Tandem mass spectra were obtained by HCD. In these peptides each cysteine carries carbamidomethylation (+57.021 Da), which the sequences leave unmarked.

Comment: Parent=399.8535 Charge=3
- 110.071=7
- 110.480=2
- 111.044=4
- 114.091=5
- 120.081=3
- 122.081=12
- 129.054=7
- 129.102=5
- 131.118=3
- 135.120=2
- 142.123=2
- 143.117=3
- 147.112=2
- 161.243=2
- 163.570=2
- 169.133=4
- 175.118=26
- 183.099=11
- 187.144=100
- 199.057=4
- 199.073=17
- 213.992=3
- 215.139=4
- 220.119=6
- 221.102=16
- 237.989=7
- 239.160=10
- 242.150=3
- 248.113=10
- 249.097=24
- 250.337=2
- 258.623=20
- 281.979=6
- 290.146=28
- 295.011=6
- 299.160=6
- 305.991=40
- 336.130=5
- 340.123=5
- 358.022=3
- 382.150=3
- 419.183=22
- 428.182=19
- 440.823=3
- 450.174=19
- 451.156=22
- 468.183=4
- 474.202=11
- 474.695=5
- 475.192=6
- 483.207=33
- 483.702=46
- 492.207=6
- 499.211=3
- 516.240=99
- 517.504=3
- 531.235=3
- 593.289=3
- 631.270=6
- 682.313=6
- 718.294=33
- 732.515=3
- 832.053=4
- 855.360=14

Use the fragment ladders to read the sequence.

The precursor at m/z 399.8535, charge 3+, has a neutral mass of 1196.539 Da.

y series read C-terminus first; origin at water plus a proton (19.018):
y1 175.118: +156.100 = R
y2 290.146: +115.028 = D
y3 419.183: +129.037 = E
y4 516.240: +97.057 = P
y5 631.270: +115.030 = D
y6 718.294: +87.024 = S
y7 855.360: +137.066 = H
Subtract the last y ion from the whole peptide (MH+): 342.19 = a gap that could be R + W

b series | from N-terminus | start H+ (1.007):
b2 215.139: +214.132 = a gap that could be L/I + T
b? 682.313: +467.174 = an unassigned stretch

b 215.139 plus y 855.360 differs from the neutral mass plus two protons by 128.05 = Q

Partial sequence: <gap 214.132>QHSDPEDR.

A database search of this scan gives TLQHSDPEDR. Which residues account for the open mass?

214.132 Da is TL, whose residues add up to 214.132.
Whole peptide: calculated 1196.542 Da, measured 1196.539.

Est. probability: 0.99
Fragment annotation: 175.118: y1; 290.146: y2; 419.183: y3; 516.240: y4; 258.623: y4 2+; 631.270: y5; 718.294: y6; 855.360: y7; 428.182: y7 2+; 492.207: y8 2+; 215.139: b2; 682.313: b6; 499.211: y4-NH3; 483.207: y8-H2O 2+; 483.702: y8-NH3 2+; 187.144: a2; 242.150: int LQ; 340.123: int HSD; 468.183: int QHSD; 110.071: imm. H